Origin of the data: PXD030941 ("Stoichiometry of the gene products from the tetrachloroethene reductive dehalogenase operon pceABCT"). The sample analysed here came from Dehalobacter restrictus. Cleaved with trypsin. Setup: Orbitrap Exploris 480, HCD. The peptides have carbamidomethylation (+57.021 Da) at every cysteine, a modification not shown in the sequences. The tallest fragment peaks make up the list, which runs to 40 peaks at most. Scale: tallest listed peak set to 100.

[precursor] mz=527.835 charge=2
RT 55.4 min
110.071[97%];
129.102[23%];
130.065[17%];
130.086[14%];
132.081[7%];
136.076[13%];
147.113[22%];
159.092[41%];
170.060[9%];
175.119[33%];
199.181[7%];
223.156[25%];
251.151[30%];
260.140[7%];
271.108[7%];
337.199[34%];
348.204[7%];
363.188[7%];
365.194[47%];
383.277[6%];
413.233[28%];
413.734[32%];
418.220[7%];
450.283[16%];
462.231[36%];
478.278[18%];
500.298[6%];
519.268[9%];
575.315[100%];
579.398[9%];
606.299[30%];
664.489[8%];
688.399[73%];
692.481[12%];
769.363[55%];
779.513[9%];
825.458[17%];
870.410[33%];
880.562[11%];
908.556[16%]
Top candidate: LIRPVISEK
Assignment confidence: fair
Fragment assignments: 129.102 (y1-H2O) | 130.086 (y1-NH3) | 147.113 (y1) | 199.181 (a2) | 363.188 (y3) | 383.277 (b3) | 579.398 (b5) | 664.489 (a6) | 692.481 (b6) | 779.513 (b7) | 880.562 (a8) | 908.556 (b8)